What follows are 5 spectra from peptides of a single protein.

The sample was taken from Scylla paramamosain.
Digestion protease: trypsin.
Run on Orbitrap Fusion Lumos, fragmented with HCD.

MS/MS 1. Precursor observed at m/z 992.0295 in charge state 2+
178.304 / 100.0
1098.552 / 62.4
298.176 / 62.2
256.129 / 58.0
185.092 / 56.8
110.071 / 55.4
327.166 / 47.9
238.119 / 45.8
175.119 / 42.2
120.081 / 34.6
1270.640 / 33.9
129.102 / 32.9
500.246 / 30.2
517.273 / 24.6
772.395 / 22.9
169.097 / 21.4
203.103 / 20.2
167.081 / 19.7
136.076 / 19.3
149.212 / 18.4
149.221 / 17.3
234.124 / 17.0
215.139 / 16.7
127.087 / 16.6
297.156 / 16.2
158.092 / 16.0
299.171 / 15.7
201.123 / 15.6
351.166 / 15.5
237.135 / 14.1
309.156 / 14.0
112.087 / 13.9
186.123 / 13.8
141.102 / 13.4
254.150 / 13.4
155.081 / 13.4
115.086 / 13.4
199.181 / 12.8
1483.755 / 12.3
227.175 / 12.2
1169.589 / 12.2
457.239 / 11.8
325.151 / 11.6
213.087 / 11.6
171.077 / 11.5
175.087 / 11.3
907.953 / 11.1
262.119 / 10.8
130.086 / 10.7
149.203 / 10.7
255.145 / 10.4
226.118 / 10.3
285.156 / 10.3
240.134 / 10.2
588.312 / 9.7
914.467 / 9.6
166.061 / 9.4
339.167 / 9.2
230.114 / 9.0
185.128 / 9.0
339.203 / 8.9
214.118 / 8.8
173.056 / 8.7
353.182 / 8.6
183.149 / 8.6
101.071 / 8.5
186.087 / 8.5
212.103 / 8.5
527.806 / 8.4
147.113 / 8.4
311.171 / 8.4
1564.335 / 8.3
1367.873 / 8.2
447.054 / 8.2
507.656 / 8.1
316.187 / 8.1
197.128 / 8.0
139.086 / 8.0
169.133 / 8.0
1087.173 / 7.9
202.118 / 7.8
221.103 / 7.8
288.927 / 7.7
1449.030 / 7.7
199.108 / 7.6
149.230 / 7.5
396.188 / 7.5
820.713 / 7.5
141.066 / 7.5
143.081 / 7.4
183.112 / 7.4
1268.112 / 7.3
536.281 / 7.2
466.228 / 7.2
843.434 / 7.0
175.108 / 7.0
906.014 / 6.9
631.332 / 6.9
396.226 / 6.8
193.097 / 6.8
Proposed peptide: TTLLANVTAPSAAPSAPASSR
ID confidence: 99%
Fragment matches: 1098.55 -> y12; 298.18 -> b3-H2O; 256.13 -> APS internal; 185.09 -> b2-H2O; 327.17 -> APSA internal; 238.12 -> APS-H2O internal; 175.12 -> y1; 1270.64 -> y14; 500.25 -> y5-NH3; 517.27 -> y5; 772.40 -> y8; 203.10 -> b2; 158.09 -> y1-NH3; 299.17 -> LAN internal; 112.09 -> R-NH3 immonium; 1483.76 -> y16; 1169.59 -> y13; 285.16 -> ANV internal; 240.13 -> AAP internal; 588.31 -> y6; 914.47 -> y10; 230.11 -> SAA internal; 353.18 -> PSAP internal; 212.10 -> SAA-H2O internal; 316.19 -> b3; 843.43 -> y9; 175.11 -> a2

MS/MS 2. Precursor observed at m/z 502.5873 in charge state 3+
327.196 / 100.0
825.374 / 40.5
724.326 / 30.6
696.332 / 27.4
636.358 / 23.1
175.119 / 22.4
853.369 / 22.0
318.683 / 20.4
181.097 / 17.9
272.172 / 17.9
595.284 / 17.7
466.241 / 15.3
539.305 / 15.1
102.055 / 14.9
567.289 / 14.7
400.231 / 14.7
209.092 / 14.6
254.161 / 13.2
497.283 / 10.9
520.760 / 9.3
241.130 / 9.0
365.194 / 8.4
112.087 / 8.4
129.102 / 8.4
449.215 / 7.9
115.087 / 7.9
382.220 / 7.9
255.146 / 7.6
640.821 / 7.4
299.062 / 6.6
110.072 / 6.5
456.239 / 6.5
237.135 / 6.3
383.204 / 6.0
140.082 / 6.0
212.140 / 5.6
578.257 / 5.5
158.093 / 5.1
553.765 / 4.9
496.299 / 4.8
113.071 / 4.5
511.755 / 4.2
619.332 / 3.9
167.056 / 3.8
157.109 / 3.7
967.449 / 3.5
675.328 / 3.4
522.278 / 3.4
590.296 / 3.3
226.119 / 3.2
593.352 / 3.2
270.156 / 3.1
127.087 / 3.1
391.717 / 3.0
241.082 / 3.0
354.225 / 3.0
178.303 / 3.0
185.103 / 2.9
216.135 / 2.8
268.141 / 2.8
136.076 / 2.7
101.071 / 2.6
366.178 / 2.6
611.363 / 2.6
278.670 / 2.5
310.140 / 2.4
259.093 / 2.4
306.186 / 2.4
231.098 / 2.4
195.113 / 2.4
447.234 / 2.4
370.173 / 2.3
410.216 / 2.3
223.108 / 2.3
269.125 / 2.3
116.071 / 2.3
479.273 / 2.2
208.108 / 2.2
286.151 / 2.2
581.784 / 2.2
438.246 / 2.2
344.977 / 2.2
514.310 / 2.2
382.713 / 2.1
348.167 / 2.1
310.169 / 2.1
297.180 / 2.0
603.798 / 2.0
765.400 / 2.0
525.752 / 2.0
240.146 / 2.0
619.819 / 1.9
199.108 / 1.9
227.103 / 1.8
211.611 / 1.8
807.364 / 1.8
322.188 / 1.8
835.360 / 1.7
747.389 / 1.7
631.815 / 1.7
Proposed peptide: (-17.03)-QPTREEEPRQPR
ID confidence: 99%
Fragment matches: 327.20 -> y5++; 825.37 -> a7; 724.33 -> b6; 696.33 -> a6; 636.36 -> y5-NH3; 175.12 -> y1; 853.37 -> b7; 318.68 -> y5-NH3++; 181.10 -> a2; 272.17 -> y2; 595.28 -> b5; 466.24 -> b4; 539.31 -> y4-NH3; 102.06 -> E immonium; 567.29 -> a5; 400.23 -> y3; 209.09 -> b2; 254.16 -> y2-H2O; 520.76 -> y8++; 112.09 -> R-NH3 immonium; 449.22 -> b4-NH3; 382.22 -> y3-H2O; 255.15 -> y2-NH3; 640.82 -> y10-NH3++; 456.24 -> y7++; 383.20 -> y3-NH3; 578.26 -> b5-NH3; 158.09 -> y1-NH3; 553.77 -> b9++; 511.76 -> y8-H2O++; 157.11 -> y1-H2O; 590.30 -> y9-NH3++; 226.12 -> QP internal; 270.16 -> y4-NH3++; 391.72 -> y6++; 241.08 -> EE-H2O internal; 268.14 -> RE-H2O internal; 101.07 -> Q immonium; 278.67 -> y4++; 310.14 -> b3; 259.09 -> EE internal; 231.10 -> EE-CO internal; 447.23 -> y7-H2O++; 479.27 -> PRQP internal; 286.15 -> RE internal; 438.25 -> a4; 382.71 -> y6-H2O++; 765.40 -> y6-NH3; 199.11 -> PT internal; 227.10 -> EP internal; 835.36 -> b7-H2O

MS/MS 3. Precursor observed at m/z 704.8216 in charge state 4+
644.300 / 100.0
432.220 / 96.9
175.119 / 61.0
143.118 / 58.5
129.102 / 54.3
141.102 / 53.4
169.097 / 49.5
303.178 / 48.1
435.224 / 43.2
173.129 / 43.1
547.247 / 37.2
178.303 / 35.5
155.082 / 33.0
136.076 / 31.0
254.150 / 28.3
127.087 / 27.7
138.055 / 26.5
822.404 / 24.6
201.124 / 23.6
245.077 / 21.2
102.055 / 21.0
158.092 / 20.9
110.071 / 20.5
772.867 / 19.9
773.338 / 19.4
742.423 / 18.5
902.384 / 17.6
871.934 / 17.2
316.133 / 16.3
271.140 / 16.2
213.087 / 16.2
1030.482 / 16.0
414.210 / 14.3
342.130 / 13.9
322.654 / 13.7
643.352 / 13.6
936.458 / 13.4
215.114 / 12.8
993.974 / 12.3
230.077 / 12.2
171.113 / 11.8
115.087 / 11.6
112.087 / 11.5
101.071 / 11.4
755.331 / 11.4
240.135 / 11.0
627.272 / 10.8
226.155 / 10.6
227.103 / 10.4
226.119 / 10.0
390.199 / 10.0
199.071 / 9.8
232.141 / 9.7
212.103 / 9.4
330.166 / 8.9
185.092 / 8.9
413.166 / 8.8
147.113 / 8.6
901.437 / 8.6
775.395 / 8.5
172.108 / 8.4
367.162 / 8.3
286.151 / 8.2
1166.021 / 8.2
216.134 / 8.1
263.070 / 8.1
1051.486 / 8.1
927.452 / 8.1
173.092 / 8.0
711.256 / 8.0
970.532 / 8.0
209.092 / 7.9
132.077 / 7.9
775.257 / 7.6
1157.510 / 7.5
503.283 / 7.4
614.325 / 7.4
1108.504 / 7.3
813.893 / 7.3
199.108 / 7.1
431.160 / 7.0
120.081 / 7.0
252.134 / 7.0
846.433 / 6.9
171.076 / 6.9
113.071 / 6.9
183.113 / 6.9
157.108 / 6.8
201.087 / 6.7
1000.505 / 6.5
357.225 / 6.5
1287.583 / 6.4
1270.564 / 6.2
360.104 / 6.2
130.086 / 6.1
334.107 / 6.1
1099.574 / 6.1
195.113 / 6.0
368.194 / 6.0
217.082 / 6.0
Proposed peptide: GLPAM(+15.99)DNDDEVVTRQEKEEPDEAGR
ID confidence: 99%
Fragment matches: 644.30 -> y6; 432.22 -> y4; 175.12 -> y1; 143.12 -> a2; 141.10 -> PA-CO internal; 169.10 -> PA internal; 303.18 -> y3; 547.25 -> y5; 822.40 -> y14++; 245.08 -> DE internal; 102.06 -> E immonium; 158.09 -> y1-NH3; 772.87 -> y13++; 773.34 -> y7; 902.38 -> y8; 871.93 -> y15++; 316.13 -> PAM(+15.99) internal; 213.09 -> PD internal; 1030.48 -> y9; 414.21 -> y4-H2O; 342.13 -> EPD internal; 322.65 -> y6++; 936.46 -> y16++; 215.11 -> y2-NH3; 993.97 -> y17++; 230.08 -> DN internal; 171.11 -> b2; 112.09 -> R-NH3 immonium; 101.07 -> Q immonium; 755.33 -> y7-H2O; 627.27 -> y6-NH3; 227.10 -> EP internal; 232.14 -> y2; 185.09 -> PD-CO internal; 413.17 -> PDEA internal; 286.15 -> y3-NH3; 1166.02 -> y20++; 263.07 -> M(+15.99)D internal; 1051.49 -> y18++; 927.45 -> y16-H2O++; 173.09 -> EA-CO internal; 209.09 -> EP-H2O internal; 1157.51 -> y20-NH3++; 1108.50 -> y19++; 813.89 -> y14-NH3++; 199.11 -> EP-CO internal; 431.16 -> PAM(+15.99)D internal; 157.11 -> y1-H2O; 201.09 -> EA internal; 357.23 -> VTR internal; 1287.58 -> y11; 1270.56 -> y11-NH3; 360.10 -> DDE internal; 334.11 -> AM(+15.99)D internal; 217.08 -> DE-CO internal
Probably mixed in: TVEAYASGQINEK, 2+, precursor 705.35. Ions: 147.11 -> y1; 201.12 -> b2; 330.17 -> b3; 390.20 -> y3; 503.28 -> y4; 775.40 -> y7; 846.43 -> y8

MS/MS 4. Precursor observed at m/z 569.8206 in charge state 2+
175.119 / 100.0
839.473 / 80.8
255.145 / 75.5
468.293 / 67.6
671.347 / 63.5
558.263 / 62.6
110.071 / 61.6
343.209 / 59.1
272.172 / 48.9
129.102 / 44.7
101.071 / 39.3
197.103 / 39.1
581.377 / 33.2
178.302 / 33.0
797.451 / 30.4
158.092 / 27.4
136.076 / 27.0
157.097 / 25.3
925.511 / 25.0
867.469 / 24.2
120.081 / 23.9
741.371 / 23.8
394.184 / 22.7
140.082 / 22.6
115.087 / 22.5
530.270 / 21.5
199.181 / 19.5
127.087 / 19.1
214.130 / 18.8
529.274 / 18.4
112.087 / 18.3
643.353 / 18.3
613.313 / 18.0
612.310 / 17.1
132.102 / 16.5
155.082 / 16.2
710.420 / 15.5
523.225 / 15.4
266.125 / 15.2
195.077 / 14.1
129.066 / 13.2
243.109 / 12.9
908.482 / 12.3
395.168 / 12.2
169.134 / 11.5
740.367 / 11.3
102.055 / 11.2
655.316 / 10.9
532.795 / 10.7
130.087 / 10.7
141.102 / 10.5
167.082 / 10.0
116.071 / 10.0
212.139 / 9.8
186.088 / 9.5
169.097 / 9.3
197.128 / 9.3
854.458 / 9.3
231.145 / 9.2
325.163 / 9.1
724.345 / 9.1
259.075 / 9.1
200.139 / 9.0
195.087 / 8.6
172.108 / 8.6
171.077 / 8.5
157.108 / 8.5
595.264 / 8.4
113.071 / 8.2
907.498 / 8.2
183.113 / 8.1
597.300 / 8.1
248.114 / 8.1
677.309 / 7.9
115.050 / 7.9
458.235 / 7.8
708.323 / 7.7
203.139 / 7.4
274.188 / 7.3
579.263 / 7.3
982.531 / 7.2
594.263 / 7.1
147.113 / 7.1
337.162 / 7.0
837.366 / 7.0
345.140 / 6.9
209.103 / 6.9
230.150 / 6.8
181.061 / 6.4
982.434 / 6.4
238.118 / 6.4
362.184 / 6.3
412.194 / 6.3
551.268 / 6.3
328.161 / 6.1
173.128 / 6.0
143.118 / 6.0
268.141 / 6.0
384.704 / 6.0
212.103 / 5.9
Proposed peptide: GRQSEIPVPR
ID confidence: 99%
Fragment matches: 175.12 -> y1; 839.47 -> a8; 255.15 -> y2-NH3; 468.29 -> y4; 671.35 -> b6; 558.26 -> b5; 272.17 -> y2; 101.07 -> Q immonium; 197.10 -> b2-NH3; 581.38 -> y5; 797.45 -> y7; 158.09 -> y1-NH3; 925.51 -> y8; 867.47 -> b8; 530.27 -> a5; 214.13 -> b2; 112.09 -> R-NH3 immonium; 643.35 -> a6; 710.42 -> y6; 908.48 -> y8-NH3; 102.06 -> E immonium; 532.80 -> y9-NH3++; 325.16 -> b3-NH3; 157.11 -> y1-H2O; 907.50 -> y8-H2O; 345.14 -> QSE internal; 412.19 -> b4-NH3; 384.70 -> b7++

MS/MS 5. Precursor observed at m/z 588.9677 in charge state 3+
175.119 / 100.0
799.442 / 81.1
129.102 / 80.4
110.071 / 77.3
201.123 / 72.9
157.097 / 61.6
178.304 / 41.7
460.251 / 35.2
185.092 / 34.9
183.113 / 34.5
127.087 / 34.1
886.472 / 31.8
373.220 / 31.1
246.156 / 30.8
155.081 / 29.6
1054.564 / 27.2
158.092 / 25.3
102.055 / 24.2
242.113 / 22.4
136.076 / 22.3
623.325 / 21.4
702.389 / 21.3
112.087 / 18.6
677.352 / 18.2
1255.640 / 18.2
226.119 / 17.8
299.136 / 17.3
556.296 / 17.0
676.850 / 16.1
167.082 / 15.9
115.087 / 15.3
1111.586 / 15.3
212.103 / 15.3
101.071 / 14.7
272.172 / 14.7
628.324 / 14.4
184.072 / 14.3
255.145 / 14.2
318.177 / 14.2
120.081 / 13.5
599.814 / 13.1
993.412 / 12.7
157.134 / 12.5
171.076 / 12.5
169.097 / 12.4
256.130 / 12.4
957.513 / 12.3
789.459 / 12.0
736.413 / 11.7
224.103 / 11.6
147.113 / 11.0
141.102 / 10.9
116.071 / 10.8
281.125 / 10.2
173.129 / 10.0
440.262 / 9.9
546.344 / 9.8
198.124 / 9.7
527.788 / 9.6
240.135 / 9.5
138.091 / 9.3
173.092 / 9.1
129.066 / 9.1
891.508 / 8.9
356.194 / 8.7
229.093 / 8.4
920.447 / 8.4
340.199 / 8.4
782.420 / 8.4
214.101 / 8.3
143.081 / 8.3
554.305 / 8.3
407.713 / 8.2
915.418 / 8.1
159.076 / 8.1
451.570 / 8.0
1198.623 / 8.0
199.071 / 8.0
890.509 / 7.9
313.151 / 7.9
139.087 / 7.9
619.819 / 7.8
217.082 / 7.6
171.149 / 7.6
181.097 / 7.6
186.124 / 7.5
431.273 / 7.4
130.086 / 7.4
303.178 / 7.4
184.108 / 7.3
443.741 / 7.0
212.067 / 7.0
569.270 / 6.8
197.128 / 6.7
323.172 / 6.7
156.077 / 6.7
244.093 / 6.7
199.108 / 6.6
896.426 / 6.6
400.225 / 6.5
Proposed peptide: EVPSPGSGPASPNKSPTR
ID confidence: 99%
Fragment matches: 175.12 -> y1; 799.44 -> y7; 201.12 -> a2; 460.25 -> y4; 886.47 -> y8; 373.22 -> y3; 1054.56 -> y10; 158.09 -> y1-NH3; 102.06 -> a1; 242.11 -> SPG internal; 702.39 -> y6; 112.09 -> R-NH3 immonium; 677.35 -> y14++ isotope; 1255.64 -> y13; 226.12 -> GPA internal; 299.14 -> SPN internal; 556.30 -> y11++; 676.85 -> y14++; 1111.59 -> y11; 628.32 -> y13++; 599.81 -> y12++; 256.13 -> PAS internal; 957.51 -> y9; 224.10 -> SPG-H2O internal; 281.13 -> SPN-H2O internal; 527.79 -> y10++; 356.19 -> y3-NH3; 340.20 -> PNK internal; 782.42 -> y7-NH3; 1198.62 -> y12; 313.15 -> SGPA internal; 443.74 -> y8++; 400.23 -> y7++

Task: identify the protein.
Calponin-homology (CH) domain-containing protein (O3P69_019218, A0AAW0SWZ8).